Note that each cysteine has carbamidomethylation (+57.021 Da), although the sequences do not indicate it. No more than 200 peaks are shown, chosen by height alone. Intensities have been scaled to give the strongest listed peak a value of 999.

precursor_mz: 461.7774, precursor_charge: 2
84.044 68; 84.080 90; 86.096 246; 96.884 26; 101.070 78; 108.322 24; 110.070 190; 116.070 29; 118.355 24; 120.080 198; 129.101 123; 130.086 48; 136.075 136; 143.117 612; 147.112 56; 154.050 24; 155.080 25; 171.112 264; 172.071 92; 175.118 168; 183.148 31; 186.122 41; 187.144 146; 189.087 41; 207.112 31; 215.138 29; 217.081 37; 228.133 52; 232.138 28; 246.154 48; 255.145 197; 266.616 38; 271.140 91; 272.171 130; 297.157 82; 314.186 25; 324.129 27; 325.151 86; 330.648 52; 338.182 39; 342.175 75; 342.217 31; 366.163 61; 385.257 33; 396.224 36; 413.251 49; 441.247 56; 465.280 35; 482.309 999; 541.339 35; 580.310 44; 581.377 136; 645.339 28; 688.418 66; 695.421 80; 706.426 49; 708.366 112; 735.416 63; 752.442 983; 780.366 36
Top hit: AVGNVPLPR
Probability correct: 0.99
Next best: none
Calculated mass: 921.5396 Da | Mass error: +0.7 ppm | Cleavages seen: 7 of 8 | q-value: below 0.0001 | Protein's organism: Toxoplasma gondii | Precursor neutral mass: 921.540 Da
Fragment assignments: 86.10 is imm. L/I, 143.12 is a_2, 171.11 is b_2, 172.07 is GN internal, 175.12 is y_1, 228.13 is b_3, 255.15 is y_2-NH3, 271.14 is VGN internal, 272.17 is y_2, 325.15 is b_4-NH3, 342.18 is b_4, 385.26 is y_3, 413.25 is a_5, 441.25 is b_5, 465.28 is y_4-NH3, 482.31 is y_4, 581.38 is y_5, 695.42 is y_6, 735.42 is y_7-NH3, 752.44 is y_7

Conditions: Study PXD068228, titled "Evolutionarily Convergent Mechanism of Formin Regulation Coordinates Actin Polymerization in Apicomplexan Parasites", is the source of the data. The sample derives from Toxoplasma gondii ME49. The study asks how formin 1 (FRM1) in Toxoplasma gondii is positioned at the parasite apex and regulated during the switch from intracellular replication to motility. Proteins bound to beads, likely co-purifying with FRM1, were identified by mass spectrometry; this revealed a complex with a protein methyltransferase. Proteins were cut into peptides with trypsin. Instrument = Orbitrap Eclipse.